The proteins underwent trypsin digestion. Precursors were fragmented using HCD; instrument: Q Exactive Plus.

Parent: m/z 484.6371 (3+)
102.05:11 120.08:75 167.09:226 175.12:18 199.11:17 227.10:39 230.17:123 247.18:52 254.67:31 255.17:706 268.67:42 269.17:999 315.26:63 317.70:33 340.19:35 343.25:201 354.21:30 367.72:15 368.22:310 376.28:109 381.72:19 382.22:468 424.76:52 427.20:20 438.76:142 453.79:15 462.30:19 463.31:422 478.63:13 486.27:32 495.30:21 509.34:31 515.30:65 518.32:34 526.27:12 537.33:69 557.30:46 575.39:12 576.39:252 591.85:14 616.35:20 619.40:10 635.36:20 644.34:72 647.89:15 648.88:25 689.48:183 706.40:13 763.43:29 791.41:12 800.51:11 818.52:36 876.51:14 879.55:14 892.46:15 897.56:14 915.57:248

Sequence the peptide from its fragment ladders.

A neutral mass of 1450.889 Da follows from the precursor at m/z 484.6371 with charge 3+.

y ladder as read from the C-terminus, with water plus a proton (19.018) as the base:
y1 376.28: +357.26 = K(+229.16)
y2 463.31: +87.03 = S
y3 576.39: +113.08 = L/I
y4 689.48: +113.09 = L/I
y5 818.52: +129.04 = E
y6 915.57: +97.05 = P
From the final y ion to the whole peptide (MH+): 536.33 = an unassigned stretch

b ladder from the N-terminus, baseline proton = 1.007:
b1 343.25: +342.24 = L/I with the terminal +229.16
b2 537.33: +194.08 = H(+57.02)
b4 763.43: +226.10 = maybe E + P; order not shown
b5 876.51: +113.08 = L/I
Between the last b ion and the whole peptide (MH+ - H2O): 557.38 = an unassigned stretch

The spectrum is assigned to (tmt)-LH(cam)PELLSK(tmt), calculated mass 1450.891 Da. The masses do not tell L from I, so that choice is not read from the ladders.

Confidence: 0.90
Marked peaks:
* 102.05 = imm. E
* 199.11 = internal-PE-CO
* 227.10 = internal-PE
* 230.17 = tag ion
* 269.17 = b2++
* 315.26 = a1
* 317.70 = b3++
* 340.19 = internal-PEL
* 343.25 = b1
* 376.28 = y1
* 382.22 = b4++
* 438.76 = b5++
* 463.31 = y2
* 478.63 = precursor-H2O+++
* 495.30 = b6++
* 509.34 = a2
* 537.33 = b2
* 576.39 = y3
* 689.48 = y4
* 763.43 = b4
* 800.51 = y5-H2O
* 818.52 = y5
* 876.51 = b5
* 897.56 = y6-H2O
* 915.57 = y6